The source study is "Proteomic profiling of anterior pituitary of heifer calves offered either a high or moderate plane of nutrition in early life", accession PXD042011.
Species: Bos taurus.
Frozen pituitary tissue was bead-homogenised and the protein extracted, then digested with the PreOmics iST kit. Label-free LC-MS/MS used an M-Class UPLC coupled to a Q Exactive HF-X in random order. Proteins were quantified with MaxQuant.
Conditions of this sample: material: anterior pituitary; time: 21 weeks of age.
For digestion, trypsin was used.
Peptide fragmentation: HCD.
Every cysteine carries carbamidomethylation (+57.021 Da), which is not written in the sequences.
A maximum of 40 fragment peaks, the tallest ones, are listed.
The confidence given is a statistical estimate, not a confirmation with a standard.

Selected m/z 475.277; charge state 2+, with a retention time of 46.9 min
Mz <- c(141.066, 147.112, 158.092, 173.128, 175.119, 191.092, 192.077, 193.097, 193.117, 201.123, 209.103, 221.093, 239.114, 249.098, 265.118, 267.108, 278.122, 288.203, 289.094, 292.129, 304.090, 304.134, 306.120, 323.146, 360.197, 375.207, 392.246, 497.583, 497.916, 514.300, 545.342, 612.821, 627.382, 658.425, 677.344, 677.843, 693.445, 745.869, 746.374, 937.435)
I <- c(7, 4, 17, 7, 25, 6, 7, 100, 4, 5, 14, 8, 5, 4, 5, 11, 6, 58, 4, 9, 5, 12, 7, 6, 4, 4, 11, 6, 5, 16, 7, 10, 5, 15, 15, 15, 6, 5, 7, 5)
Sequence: YQIISGLR
Certainty: strong
Theoretical neutral mass: 948.5393 Da
Intensity explained: 28%
Measured neutral mass: 948.539 Da
Stretches of unproven order: Y1-Q2, I4-G6
Assigned peaks: 175.119 y1, 288.203 y2, 545.342 y5, 658.425 y6, 292.129 b2, 158.092 y1-NH3